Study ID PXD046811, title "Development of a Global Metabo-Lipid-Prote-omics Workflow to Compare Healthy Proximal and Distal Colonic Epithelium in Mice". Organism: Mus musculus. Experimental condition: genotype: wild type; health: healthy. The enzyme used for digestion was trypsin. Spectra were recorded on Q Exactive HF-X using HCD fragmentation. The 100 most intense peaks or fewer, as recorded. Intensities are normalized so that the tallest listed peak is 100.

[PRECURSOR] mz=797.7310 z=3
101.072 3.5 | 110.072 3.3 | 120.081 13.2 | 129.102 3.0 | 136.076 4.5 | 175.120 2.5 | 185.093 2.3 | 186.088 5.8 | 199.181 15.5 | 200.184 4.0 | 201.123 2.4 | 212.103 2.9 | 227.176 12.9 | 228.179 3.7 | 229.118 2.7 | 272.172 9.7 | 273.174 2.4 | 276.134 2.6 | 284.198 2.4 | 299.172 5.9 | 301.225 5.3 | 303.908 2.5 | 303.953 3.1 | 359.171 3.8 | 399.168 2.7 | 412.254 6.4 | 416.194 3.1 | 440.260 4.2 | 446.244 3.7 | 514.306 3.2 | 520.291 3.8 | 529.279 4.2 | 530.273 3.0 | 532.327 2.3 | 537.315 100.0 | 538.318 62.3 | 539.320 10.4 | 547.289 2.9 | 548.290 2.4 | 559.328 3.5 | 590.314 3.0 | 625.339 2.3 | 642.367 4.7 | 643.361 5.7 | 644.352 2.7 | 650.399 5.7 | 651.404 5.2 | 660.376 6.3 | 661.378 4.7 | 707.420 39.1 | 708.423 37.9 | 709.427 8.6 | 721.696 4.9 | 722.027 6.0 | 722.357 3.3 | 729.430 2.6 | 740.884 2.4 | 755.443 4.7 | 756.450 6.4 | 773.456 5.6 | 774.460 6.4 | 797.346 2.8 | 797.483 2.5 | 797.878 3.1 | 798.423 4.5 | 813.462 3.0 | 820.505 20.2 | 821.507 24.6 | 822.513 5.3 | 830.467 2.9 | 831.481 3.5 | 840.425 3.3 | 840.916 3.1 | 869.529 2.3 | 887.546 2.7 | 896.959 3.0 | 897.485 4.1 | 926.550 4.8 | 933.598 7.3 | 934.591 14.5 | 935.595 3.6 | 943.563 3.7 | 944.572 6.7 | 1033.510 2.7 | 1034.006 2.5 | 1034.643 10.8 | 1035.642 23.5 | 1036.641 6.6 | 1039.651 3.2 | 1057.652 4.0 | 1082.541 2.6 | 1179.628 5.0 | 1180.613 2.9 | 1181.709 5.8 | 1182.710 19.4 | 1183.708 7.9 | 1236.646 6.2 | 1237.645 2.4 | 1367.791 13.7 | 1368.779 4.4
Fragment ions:
- 120.08: immonium F
- 722.03: y20+++ iso1
- 721.70: y20+++
- 136.08: immonium Y
- 722.36: y20+++ iso2
- 110.07: immonium H
- 840.43: y15++
- 129.10: y1-H2O
- 896.96: y16++
- 1033.51: y19++
- 229.12: b2
- 1034.01: y19++ iso1
- 201.12: a2
Leading candidate: LDPSDALFVDVIHSDTDALGYK - 90%
Modified residues: none
Monoisotopic mass: 2390.1642 Da
Precursor error: +2.9 ppm
Bonds covered: 4 of 21
Stretches of unproven order: L1-D2, S4-A6, F8-K22
Apparently also in the isolation window: LLGQFTLIGIPPAPR (2+), giving y1 175.12, b2 227.18, y2 272.17, b3 284.20, b4 412.25, y4 440.26, y5 537.32, b5 559.33, y6 650.40, b6 660.38, y7 707.42, b7 773.46, y8 820.51, b9 943.56, y10 1034.64, y11 1181.71